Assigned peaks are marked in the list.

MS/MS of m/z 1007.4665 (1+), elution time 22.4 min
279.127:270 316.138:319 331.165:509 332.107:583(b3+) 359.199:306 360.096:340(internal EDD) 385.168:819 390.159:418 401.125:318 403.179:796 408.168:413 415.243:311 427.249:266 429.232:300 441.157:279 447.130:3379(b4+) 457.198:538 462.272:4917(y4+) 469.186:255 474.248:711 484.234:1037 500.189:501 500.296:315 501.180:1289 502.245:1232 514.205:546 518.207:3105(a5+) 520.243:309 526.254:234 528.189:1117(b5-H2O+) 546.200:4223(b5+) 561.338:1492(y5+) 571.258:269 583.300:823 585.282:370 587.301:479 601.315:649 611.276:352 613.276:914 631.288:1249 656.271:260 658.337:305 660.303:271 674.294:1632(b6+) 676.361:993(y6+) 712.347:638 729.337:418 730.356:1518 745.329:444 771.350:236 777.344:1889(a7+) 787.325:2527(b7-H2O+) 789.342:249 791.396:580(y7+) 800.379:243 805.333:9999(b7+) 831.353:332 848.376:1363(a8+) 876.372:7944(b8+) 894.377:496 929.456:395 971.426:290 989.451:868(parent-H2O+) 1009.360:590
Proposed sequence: SEDDVKMAL
Confidence: 99%
Formula: C41H70N10O17S | Monoisotopic mass: 1006.4641 Da | Error: -4.9 ppm | Source protein: Heterogeneous nuclear ribonucleoprotein F (HNRNPF, P52597) | Taxon: Homo sapiens | Residues the ladder does not order: S1-E2

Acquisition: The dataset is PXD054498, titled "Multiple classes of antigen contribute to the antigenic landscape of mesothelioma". Species: Homo sapiens. Sample conditions: material: pleural effusion cells; clinical group: epithelioid malignant pleural mesothelioma; extract: HLA class I peptides (W6/32 immunoprecipitation). Digestion: none; peptides measured without protease treatment. Instrument | Bruker Daltonics timsTOF series.